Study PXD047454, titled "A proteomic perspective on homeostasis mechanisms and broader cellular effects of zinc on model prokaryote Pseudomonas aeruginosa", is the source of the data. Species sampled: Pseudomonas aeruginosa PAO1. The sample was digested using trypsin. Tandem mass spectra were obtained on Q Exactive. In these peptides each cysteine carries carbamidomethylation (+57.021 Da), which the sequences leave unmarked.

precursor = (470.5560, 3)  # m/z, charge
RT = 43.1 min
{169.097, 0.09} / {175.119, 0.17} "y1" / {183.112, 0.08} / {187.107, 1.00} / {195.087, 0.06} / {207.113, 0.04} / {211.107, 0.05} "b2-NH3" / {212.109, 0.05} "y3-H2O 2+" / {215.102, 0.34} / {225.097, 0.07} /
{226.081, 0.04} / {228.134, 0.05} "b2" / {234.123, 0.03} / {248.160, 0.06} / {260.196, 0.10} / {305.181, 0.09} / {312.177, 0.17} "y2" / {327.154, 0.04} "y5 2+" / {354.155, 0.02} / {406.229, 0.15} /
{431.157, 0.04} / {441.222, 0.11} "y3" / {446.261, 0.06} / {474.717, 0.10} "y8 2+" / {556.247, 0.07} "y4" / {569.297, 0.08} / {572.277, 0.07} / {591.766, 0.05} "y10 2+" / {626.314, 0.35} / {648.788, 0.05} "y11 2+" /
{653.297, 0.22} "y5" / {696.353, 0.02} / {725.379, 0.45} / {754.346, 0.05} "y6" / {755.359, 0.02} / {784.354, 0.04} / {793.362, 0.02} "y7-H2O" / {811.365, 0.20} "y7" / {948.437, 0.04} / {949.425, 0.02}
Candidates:
#1 LNFSHGTPDEHR, 0.99
Formula: C60H88N20O20 | Theoretical neutral mass: 1408.6484 Da | Intensity explained: 30% | Species: Pseudomonas aeruginosa